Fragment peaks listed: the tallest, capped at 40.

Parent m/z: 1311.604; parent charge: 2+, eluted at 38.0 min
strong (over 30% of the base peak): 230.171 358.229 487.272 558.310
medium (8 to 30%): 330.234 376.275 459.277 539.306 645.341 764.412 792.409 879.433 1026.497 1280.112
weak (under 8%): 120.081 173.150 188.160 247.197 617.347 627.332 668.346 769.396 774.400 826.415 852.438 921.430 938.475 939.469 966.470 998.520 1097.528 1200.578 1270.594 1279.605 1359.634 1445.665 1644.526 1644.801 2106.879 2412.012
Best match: (tmt)-QEASFSSFSSSSASSM(ox)TEM(diox)K(tmt) (very likely)
Modified residues: a TMT 6/10/11-plex tag on the N-terminus, oxidation on M16, dioxidation on M19 and a TMT 6/10/11-plex tag on K20 | Molecular formula: C102[13C]8H174N24[15N]2O43S2 | Calculated monoisotopic mass: 2621.1879 Da | Intensity explained: 85% | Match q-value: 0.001 | From protein: Titin (Ttn, A2ASS6) | Measured neutral mass: 2621.193 Da
Annotated peaks:
120.081 → imm. F
230.171 → cleaved tag
330.234 → a1
358.229 → b1
376.275 → y1
459.277 → a2
487.272 → b2
539.306 → y2
558.310 → b3
617.347 → a4
627.332 → b4-H2O
645.341 → b4
668.346 → y3
764.412 → a5
769.396 → y4
774.400 → b5-H2O
792.409 → b5
852.438 → y5-CH4SO
879.433 → b6
938.475 → a7
939.469 → y6-CH4SO
966.470 → b7
1026.497 → y7-CH4SO
1097.528 → y8-CH4SO
1200.578 → b9
1279.605 → parent-CH4SO++
1445.665 → y12-CH4SO

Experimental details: Biological source: Mus musculus. The sample: strain: C57BL/6 background; material: tibialis anterior muscle; health: mixed: healthy and Duchenne muscular dystrophy models; multiplexed genotypes: wild type, mdx, mdx52 (3 mice each); fraction: IEF fraction 47. The digesting enzyme was trypsin. Instrument: Q Exactive; fragmentation: HCD.